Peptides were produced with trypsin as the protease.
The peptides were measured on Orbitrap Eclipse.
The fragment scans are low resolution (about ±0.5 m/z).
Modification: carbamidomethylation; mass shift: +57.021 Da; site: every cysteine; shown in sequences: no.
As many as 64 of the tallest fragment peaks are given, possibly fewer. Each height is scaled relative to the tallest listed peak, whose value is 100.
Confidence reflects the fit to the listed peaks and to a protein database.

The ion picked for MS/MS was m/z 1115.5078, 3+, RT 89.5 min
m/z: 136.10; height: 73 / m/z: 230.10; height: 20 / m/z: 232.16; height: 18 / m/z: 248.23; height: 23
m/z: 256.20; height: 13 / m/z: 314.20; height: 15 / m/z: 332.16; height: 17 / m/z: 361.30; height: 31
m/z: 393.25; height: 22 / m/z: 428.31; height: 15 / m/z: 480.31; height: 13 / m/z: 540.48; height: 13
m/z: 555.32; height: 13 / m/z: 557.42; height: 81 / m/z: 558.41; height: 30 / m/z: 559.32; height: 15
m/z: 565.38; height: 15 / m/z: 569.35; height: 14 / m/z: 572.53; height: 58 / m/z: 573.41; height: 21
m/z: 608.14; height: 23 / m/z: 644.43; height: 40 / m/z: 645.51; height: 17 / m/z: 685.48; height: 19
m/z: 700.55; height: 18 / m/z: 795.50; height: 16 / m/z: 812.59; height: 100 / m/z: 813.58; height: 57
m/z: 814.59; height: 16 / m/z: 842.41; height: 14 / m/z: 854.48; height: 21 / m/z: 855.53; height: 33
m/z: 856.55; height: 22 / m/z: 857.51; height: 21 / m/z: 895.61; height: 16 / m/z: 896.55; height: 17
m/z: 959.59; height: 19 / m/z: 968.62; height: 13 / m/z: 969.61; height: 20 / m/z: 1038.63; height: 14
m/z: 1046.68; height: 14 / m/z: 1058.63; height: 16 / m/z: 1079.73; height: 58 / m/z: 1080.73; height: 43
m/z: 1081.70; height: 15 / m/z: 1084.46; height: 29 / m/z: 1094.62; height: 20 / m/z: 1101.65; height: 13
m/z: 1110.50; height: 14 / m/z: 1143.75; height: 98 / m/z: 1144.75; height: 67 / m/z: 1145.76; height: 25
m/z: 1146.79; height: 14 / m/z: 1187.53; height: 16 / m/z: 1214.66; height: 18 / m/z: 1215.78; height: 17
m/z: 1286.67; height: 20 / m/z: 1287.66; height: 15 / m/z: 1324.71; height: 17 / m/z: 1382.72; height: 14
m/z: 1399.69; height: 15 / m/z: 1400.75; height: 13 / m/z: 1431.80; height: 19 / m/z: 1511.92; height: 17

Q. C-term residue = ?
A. Lysine (K)

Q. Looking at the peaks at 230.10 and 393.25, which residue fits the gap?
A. That is a gap of 163.15, so it matches tyrosine (Y) (residue mass 163.06).

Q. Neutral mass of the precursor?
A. 3343.502 Da, obtained as 3 × (m/z − 1.00728).

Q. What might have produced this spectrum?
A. NDYGTSGFSEEVLYYTSGCAPSM(+15.99)PASPVLTK
Match probability: 99%
Also possible: none

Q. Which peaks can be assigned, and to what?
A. 136.10 = imm Y; 230.10 = b(2); 248.23 = y(2); 361.30 = y(3); 393.25 = b(3); 480.31 = y(9)^2; 540.48 = y(5)-17; 557.42 = y(5); 558.41 = y(5) 13C; 572.53 = y(11)^2; 608.14 = y(12)^2; 644.43 = y(6); 645.51 = y(6) 13C; 700.55 = b(13)^2; 795.50 = y(8)-17; 812.59 = y(8); 813.58 = y(8) 13C; 842.41 = b(8); 854.48 = b(15)-18^2; 959.59 = y(9); 1046.68 = y(10); 1079.73 = y(20)^2; 1101.65 = b(20)^2; 1143.75 = y(11); 1144.75 = y(11) 13C; 1187.53 = b(11); 1214.66 = y(12); 1215.78 = y(12) 13C; 1286.67 = b(12); 1287.66 = b(12) 13C; 1382.72 = b(13)-17; 1399.69 = b(13); 1400.75 = b(13) 13C; 1431.80 = y(14)

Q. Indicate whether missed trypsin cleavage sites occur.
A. The peptide contains none.

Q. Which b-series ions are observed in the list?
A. b2, b3, b8, b11, b12, b13 and b20.

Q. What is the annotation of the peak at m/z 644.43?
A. At m/z 644.43: y(6), corresponding to the last 6 residues (SPVLTK), charge 1+.

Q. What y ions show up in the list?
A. y2, y3, y5, y6, y8, y9, y10, y11, y12, y14 and y20.